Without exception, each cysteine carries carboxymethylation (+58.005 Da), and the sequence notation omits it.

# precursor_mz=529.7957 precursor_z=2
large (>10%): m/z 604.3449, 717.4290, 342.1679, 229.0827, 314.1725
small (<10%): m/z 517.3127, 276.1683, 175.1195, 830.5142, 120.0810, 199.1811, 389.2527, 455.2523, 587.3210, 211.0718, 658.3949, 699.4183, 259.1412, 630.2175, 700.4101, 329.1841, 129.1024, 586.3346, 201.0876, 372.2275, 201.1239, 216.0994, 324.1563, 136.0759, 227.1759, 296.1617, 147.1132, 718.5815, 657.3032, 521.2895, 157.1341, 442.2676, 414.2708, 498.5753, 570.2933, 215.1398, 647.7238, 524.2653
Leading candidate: (fo)-EALISQLTR
Assignment confidence: fairly high
PTMs: formylation on the N-terminus; Elemental formula: C45H79N13O16; Theoretical neutral mass: 1057.5768 Da; Precursor mass error: +0.1 ppm; Matched intensity: 92%; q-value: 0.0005; Order taken from the database: E1-A2
Annotation:
* 175.1195 = y1
* 199.1811 = int(LI-CO)
* 201.0876 = a2
* 201.1239 = int(IS)
* 211.0718 = b2-H2O
* 215.1398 = int(LT)
* 216.0994 = int(SQ)
* 227.1759 = int(LI)
* 229.0827 = b2
* 259.1412 = y2-NH3
* 276.1683 = y2
* 314.1725 = a3
* 324.1563 = b3-H2O
* 329.1841 = int(ISQ)
* 342.1679 = b3
* 372.2275 = y3-NH3
* 389.2527 = y3
* 442.2676 = int(LISQ)
* 455.2523 = b4
* 517.3127 = y4
* 521.2895 = prec-NH3++
* 586.3346 = y5-H2O
* 587.3210 = y5-NH3
* 604.3449 = y5
* 699.4183 = y6-H2O
* 717.4290 = y6
* 830.5142 = y7

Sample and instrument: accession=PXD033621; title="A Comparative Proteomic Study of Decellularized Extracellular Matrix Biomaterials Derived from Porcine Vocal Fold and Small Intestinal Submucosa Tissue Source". Taxon: Sus scrofa. Recorded for this sample: material: vocal fold; treatment: decellularized. The enzyme used for digestion was trypsin. Mass spectrometer: Orbitrap Fusion.